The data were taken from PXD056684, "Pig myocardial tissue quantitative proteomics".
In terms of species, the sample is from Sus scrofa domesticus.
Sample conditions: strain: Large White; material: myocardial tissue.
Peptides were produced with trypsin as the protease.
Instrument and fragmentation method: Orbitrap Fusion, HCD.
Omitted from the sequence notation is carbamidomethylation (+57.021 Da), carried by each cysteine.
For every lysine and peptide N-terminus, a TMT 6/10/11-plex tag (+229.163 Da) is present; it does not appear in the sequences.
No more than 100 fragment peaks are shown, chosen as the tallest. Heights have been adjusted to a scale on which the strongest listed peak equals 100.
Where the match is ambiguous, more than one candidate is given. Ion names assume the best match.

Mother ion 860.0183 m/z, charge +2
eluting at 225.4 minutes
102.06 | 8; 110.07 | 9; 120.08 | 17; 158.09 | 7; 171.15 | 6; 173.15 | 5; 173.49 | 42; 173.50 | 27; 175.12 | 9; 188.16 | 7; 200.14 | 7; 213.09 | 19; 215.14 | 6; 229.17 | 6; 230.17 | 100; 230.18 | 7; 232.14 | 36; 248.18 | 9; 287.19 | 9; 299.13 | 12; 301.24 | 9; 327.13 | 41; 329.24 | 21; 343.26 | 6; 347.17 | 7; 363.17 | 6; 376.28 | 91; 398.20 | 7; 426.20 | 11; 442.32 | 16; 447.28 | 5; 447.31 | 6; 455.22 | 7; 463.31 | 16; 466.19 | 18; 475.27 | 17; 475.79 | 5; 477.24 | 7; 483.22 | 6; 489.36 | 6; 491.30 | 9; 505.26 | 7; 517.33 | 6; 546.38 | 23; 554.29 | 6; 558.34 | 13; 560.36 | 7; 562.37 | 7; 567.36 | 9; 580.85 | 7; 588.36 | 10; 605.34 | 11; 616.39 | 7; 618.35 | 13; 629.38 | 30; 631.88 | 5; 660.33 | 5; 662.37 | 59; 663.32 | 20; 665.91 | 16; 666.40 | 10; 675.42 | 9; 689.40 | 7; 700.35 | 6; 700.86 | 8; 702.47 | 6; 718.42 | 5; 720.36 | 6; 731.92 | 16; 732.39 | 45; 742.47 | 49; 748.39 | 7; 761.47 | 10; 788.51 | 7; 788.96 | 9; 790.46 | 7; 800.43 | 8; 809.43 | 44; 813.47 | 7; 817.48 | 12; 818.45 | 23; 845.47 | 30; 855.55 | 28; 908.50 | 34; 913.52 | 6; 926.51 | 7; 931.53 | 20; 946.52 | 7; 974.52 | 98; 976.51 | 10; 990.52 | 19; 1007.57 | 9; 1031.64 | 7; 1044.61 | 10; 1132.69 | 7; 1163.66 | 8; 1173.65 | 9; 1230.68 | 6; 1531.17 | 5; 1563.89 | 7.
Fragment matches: 376.28 y1, 489.36 y2, 546.38 y3, 675.42 y4, 788.51 y5, 287.19 b1, 475.27 b3, 588.36 b4, 689.40 b5, 818.45 b6, 931.53 b7, 1044.61 b8, 1173.65 b9, 1230.68 b10, 800.43 b6-H2O, 913.52 b7-H2O, 447.28 a3, 560.36 a4, 102.06 imm E, 230.17 whole tag
Peptide call: GSTLTELLEGLK 99%
Calculated monoisotopic mass: 1718.0231 Da
Mass error: -0.6 ppm
Intensity explained: 24%
Bonds covered: 10 of 11
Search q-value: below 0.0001
Observed mass: 1718.022 Da
Probably mixed in: GM(+15.99)SLNLEPDNVGVVVFGNDK (3+, m/z 860.12): 491.30 y2, 605.34 y3, 662.37 y4, 748.39 b5, 809.43 y5, 908.50 y6, 990.52 b7, 1007.57 y7, 1163.66 y9